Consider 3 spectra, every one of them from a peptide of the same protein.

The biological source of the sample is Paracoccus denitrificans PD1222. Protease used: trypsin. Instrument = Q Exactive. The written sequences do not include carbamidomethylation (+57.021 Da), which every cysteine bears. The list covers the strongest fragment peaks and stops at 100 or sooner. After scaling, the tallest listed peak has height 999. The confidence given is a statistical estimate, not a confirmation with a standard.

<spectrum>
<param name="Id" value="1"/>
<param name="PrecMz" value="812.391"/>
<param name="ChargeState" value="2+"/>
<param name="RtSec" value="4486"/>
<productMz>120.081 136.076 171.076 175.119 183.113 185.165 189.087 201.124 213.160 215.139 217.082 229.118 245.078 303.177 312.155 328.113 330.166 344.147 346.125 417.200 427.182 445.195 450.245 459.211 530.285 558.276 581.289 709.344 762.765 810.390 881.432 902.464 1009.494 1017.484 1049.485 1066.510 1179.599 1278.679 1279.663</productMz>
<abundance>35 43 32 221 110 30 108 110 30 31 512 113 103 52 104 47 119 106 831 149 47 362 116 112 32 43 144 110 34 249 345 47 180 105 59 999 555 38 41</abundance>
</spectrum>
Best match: TDEVLGQATQMFQR, probability 99%
Annotation:
- y9, 1066.510
- b3, 346.125
- y10, 1179.599
- b2, 217.082
- b4, 445.195
- y7, 881.432
- y6, 810.390
- y1, 175.119
- y8, 1009.494
- a4, 417.200
- y4, 581.289
- y3, 450.245
- int. EV, 229.118
- int. EV-CO, 201.124
- y5, 709.344
- a2, 189.087
- int. DEV, 344.147
- int. DE, 245.078
- y9-NH3, 1049.485
- y2, 303.177
- b4-H2O, 427.182
- b3-H2O, 328.113
- b5, 558.276
- y11, 1278.679
- immonium F, 120.081
- a5, 530.285
- int. VL-CO, 185.165
- int. VL, 213.160

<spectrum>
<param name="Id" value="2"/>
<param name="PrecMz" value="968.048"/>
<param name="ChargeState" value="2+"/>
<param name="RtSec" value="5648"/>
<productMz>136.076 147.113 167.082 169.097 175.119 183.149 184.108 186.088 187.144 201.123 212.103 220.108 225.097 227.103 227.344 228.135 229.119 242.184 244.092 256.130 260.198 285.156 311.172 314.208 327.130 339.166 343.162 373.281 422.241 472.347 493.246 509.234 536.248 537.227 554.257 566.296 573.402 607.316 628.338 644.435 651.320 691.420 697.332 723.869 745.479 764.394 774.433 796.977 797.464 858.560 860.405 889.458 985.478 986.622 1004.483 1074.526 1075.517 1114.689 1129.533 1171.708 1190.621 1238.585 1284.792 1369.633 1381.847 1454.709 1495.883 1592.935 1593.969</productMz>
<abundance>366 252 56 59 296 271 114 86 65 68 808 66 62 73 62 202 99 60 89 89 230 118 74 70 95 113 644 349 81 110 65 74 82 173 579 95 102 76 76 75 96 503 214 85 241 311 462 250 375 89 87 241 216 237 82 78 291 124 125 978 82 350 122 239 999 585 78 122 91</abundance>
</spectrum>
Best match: VGADPNPIGQQLTATVLIK, probability 99%
Annotation:
- y13, 1381.847
- y11, 1171.708
- int. PN, 212.103
- b4, 343.162
- b6, 554.257
- y13^2, 691.420
- y3, 373.281
- b8, 764.394
- y1, 147.113
- y15^2, 796.977
- y7, 745.479
- y9, 986.622
- y2, 260.198
- b3, 228.135
- b6-NH3, 537.227
- y10, 1114.689
- y15, 1592.935
- y12, 1284.792
- int. PN-CO, 184.108
- y4, 472.347
- y5, 573.402
- b7, 651.320
- int. DPN, 327.130
- int. GAD, 244.092
- y8, 858.560
- int. GQ, 186.088
- b6-H2O, 536.248
- b12, 1190.621
- int. PNPI, 422.241
- y14, 1495.883
- y6, 644.435
- int. TVL, 314.208
- int. TV, 201.123

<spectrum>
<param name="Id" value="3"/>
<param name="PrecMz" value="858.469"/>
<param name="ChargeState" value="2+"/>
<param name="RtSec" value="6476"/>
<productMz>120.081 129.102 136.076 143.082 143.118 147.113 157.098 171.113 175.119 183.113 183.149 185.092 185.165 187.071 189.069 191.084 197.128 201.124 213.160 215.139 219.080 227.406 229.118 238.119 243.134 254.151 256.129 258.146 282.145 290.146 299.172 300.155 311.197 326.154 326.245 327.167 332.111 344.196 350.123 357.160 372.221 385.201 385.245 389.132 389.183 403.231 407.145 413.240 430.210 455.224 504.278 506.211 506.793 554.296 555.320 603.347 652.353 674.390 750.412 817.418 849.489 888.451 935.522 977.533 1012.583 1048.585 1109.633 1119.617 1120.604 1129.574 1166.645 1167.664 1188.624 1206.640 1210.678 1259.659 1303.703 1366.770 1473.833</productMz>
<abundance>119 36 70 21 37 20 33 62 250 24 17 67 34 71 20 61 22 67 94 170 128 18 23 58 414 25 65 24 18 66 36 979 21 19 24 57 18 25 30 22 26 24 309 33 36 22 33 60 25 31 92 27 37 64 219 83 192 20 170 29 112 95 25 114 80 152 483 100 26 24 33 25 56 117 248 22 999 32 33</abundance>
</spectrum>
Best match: IEGLPSAAQVFVTIDR, probability 99%
Annotation:
- y12, 1303.703
- b3, 300.155
- b2, 243.134
- a4, 385.245
- y1, 175.119
- y12^2, 652.353
- y6, 750.412
- a2, 215.139
- y9, 1048.585
- immonium F, 120.081
- y11, 1206.640
- y8, 977.533
- y7, 849.489
- y10, 1119.617
- y4, 504.278
- y5, 603.347
- int. EG, 187.071
- int. PS, 185.092
- int. VT, 201.124
- y2, 290.146
- int. PSA, 256.129
- int. PSAAQV, 554.296
- int. GL, 171.113
- b4, 413.240
- int. PSA-H2O, 238.119
- int. PSAA, 327.167
- int. GL-CO, 143.118
- int. AQV, 299.172
- int. PS-CO, 157.098
- int. PSAAQ, 455.224
- int. VT-H2O, 183.113
- int. ID, 229.118
- y3, 403.231
- int. AA, 143.082
- b3-H2O, 282.145

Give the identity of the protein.
Efflux pump membrane transporter (Pden_2942, A1B682).

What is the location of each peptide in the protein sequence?
VGADPNPIGQQLTATVLIK (219-237), TDEVLGQATQMFQR (584-597), IEGLPSAAQVFVTIDR (709-724).

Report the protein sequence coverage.
5% of the protein: 49 of 1041 residues.